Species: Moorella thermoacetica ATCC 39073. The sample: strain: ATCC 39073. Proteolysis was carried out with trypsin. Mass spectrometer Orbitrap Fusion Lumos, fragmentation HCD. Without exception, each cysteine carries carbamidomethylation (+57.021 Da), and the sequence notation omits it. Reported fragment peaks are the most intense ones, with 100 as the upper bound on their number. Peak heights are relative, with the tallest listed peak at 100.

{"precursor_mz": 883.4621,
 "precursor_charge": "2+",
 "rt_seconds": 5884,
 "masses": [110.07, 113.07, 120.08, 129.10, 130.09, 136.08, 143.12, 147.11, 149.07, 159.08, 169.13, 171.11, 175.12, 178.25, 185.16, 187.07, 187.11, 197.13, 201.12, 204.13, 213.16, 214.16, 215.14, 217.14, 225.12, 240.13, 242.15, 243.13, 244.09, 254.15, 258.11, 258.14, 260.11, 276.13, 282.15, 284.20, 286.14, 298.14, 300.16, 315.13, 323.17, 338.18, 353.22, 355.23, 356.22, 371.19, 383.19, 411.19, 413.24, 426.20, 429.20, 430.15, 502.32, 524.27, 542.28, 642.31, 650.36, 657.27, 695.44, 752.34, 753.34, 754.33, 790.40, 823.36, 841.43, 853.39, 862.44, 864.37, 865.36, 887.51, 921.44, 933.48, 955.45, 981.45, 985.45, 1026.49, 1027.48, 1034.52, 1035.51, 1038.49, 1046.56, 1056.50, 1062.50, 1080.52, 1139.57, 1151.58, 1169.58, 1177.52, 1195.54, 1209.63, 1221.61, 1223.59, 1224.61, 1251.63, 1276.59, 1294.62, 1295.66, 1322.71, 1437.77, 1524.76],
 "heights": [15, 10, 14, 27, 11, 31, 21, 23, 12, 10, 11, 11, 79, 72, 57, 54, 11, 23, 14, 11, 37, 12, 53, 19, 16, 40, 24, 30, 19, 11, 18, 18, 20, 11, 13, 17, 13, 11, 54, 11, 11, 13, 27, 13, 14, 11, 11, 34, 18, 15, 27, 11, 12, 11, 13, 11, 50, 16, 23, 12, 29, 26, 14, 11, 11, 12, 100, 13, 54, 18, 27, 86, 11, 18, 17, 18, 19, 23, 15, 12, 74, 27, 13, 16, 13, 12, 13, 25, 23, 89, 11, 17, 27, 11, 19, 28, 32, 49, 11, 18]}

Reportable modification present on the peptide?
Nope.

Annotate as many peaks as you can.
175.12: y1; 650.36: y6; 862.44: y8; 933.48: y9; 1046.56: y10; 1209.63: y11; 1322.71: y12; 1524.76: y14; 242.15: b3; 426.20: b5-H2O; 240.13: SAV-H2O internal; 258.14: SAV internal; 286.14: GID internal; 120.08: immonium F; 136.08: immonium Y

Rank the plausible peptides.
1. AGIDSIYLAPDFASAVR | 0.99

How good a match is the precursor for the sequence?
A theoretical m/z of 883.4596 puts the error at +2.8 ppm.

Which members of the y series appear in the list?
y1, y6, y8, y9, y10, y11, y12 and y14.

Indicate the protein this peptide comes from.
UDP-N-acetylmuramoylalanine--D-glutamate ligase (murD, Q2RK81), residues 394 to 410 (shared; other genes: 2).

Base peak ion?
m/z 862.44 is y8: the last 8 residues (PDFASAVR), charge 1+.